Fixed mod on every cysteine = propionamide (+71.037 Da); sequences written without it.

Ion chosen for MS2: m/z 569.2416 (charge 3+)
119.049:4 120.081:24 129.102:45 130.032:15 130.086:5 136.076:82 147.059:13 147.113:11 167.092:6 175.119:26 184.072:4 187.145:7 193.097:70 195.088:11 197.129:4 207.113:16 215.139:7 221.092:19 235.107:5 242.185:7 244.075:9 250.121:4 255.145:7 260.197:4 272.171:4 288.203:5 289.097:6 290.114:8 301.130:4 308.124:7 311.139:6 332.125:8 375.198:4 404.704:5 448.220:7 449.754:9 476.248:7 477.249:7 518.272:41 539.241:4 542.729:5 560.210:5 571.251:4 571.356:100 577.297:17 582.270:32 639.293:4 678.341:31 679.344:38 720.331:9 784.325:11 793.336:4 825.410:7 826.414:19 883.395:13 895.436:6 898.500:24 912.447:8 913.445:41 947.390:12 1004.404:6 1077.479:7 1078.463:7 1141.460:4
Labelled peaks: 136.076 Y immonium, 147.059 a1, 175.119 y1, 289.097 b2, 448.220 internal NYLG, 518.272 y4-CH4SO, 542.729 y8^2, 582.270 y4, 720.331 y6-CH4SO, 784.325 y6, 883.395 y7-CH4SO, 947.390 y7, 1077.479 y9-CH4SO, 1141.460 y9
Best match: CNYLGHYSDPM(+15.99)YR [99%]
Mods: oxidation on M11
Elemental formula: C74H104N20O23S2
Theoretical neutral mass: 1704.7025 Da
Precursor mass error: +0.3 ppm
Intensity explained: 28%
From protein: Thrombospondin-1 (THBS1, P07996)
Species: Homo sapiens
Observed mass: 1704.703 Da
Order not fixed by the main ion series: C1-N2, Y3-L4, S8-D9, P10-Y12

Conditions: The sample was sourced from Homo sapiens. The sample: material: cerebral thrombus; clinical group: acute ischemic stroke with large vessel occlusion; treatment: mechanical thrombectomy; extract: gel portion 130-40 kDa, in-gel tryptic digest. Digestion was done with trypsin. MS/MS on Q Exactive, fragmentation by HCD.